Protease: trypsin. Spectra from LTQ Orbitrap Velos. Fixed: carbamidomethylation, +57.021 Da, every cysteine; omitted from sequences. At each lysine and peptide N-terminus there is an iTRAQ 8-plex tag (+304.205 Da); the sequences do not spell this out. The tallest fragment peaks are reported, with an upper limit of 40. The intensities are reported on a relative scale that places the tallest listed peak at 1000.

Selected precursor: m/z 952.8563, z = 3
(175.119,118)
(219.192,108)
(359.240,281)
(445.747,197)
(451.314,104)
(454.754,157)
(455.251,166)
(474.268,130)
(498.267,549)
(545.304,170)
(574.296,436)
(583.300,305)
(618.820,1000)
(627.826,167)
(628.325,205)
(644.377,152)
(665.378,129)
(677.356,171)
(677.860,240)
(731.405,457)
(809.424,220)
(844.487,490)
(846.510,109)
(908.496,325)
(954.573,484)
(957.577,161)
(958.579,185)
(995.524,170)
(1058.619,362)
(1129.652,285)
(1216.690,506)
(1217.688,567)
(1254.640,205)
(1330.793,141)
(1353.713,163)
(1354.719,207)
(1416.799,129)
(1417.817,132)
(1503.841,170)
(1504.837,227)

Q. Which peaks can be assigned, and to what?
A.
ion	m/z
y1	175.119
y3	359.240
y4	474.268
y5	545.304
y6	644.377
b4	665.378
y7	731.405
b6	809.424
y8	844.487
b7	908.496
y9	957.577
y9+i	958.579
b8	995.524
y10	1058.619
y11	1129.652
y12	1216.690
y12+i	1217.688
b11	1254.640
b12	1353.713
b12+i	1354.719
y14	1416.799
y15	1503.841
y15+i	1504.837

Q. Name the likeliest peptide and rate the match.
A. SSSVGSVSSTAVSSLSATLISVADLAR
Confidence: confident
Alternative assignments: -

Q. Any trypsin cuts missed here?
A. It has none.

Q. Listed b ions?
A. b4, b6, b7, b8, b11 and b12.

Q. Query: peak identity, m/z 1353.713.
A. The identity of the m/z 1353.713 peak is b12: the first 12 residues (SSSVGSVSSTAV), charge 1+.